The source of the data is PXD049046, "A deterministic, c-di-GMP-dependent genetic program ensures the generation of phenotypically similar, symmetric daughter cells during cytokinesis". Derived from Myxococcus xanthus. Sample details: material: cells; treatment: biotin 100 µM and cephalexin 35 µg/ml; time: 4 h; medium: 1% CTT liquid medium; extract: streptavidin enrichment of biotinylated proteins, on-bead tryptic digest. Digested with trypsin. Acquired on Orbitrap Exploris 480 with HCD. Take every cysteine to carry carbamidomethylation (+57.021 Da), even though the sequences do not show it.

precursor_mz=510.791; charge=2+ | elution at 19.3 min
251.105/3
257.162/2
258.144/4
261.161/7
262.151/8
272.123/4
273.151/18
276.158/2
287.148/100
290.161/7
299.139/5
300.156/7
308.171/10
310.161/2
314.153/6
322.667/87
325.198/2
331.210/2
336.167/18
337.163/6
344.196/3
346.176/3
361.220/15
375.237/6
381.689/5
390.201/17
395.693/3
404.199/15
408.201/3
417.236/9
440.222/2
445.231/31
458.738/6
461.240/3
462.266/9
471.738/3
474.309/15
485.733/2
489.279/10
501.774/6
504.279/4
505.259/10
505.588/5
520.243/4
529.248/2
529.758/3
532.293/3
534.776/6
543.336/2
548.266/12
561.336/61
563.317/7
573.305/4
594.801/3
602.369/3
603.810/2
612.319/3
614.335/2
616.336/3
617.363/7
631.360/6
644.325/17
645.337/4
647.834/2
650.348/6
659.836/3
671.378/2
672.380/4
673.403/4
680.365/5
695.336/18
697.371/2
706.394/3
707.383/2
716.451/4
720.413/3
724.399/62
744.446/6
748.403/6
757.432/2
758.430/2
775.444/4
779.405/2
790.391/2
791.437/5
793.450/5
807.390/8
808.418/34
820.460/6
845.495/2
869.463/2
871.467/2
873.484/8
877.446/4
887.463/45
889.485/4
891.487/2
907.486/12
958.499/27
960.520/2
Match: IVIFSGGEAK [90%]
Molecular formula: C47H77N11O14
Theoretical neutral mass: 1019.5651 Da
Explained intensity: 9%
Cleavages seen: 5 of 9
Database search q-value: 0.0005
Precursor neutral mass: 1019.567 Da
Residues whose order the peaks leave open: S5-G6, G7-K10
Assignments: y6 (548.266); y7 (695.336); y8 (808.418); y9 (907.486); b6 (617.363)
Probable co-eluting peptide: HVAHQAYYSLVSR, 3+, precursor 510.93. Ions: y2 (262.151); b3 (308.171); y3 (361.220); b4 (445.231); y5 (561.336); b6 (644.325); y6 (724.399); b7 (807.390); y7 (887.463); y8 (958.499)